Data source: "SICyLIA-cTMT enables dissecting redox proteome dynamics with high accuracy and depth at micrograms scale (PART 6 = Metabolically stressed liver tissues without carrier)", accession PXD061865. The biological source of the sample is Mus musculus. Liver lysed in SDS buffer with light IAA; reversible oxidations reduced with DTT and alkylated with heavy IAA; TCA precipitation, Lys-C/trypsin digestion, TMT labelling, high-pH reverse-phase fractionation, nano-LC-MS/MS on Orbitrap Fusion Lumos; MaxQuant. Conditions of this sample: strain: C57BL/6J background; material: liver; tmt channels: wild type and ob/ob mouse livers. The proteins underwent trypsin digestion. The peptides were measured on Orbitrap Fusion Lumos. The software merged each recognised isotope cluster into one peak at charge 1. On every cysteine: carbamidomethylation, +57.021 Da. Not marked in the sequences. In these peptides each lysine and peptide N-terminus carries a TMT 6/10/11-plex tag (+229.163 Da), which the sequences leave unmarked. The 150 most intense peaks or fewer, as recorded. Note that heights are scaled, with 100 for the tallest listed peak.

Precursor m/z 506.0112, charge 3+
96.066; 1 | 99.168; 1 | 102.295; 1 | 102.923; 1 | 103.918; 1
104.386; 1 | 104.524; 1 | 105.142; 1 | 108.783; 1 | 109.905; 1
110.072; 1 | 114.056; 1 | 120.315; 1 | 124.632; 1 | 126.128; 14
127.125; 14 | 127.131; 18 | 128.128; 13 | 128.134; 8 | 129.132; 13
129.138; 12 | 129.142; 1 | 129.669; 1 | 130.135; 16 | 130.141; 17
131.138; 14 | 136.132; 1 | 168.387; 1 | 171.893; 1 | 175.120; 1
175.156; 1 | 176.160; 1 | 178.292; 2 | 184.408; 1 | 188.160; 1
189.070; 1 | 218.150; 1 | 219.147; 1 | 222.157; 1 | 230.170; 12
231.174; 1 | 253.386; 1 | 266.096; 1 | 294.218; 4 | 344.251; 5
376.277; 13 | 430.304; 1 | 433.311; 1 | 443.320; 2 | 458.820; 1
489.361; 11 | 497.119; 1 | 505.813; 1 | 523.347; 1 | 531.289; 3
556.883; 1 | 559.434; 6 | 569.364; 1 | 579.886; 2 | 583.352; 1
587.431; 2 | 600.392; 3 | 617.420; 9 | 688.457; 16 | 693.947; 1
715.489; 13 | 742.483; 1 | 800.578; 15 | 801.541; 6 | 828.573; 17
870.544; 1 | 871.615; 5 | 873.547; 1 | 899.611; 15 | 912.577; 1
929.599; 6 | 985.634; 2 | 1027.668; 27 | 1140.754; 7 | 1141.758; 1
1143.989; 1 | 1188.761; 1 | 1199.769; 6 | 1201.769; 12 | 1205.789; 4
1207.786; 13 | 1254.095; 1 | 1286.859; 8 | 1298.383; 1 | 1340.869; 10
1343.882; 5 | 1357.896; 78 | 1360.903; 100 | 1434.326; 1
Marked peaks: y1 +K 376.28, y2 +I 489.36, y3 +Q 617.42, y4 +A 688.46, y5 +L 801.54, y6 +Q 929.60, b1 +K 587.43, b1 2+ 294.22, b2 +Q 715.49, b3 +L 828.57, b4 +A 899.61, b5 +Q 1027.67, b6 +I 1140.75, y3-NH3 600.39, y6-NH3 912.58, a1 559.43, a3 800.58, a4 871.62, tag ion 230.17, tag reporter 126.13, tag reporter 127.13, tag reporter 127.13, tag reporter 128.13, tag reporter 128.13, tag reporter 129.13, tag reporter 129.14, tag reporter 129.14, tag reporter 130.14, tag reporter 130.14, tag reporter 131.14, tag ion 13C 231.17, b6 13C 1141.76
Call: KQLAQIK, 99%
PTMs: only the fixed ones | Molecular formula: C61[13C]12H129N14[15N]3O16 | Precursor error: +0.1 ppm | Intensity explained: 54% | Bond coverage: 6 of 6 | Taxon: Mus musculus | Precursor neutral mass: 1515.012 Da | Residues the ladder does not order: none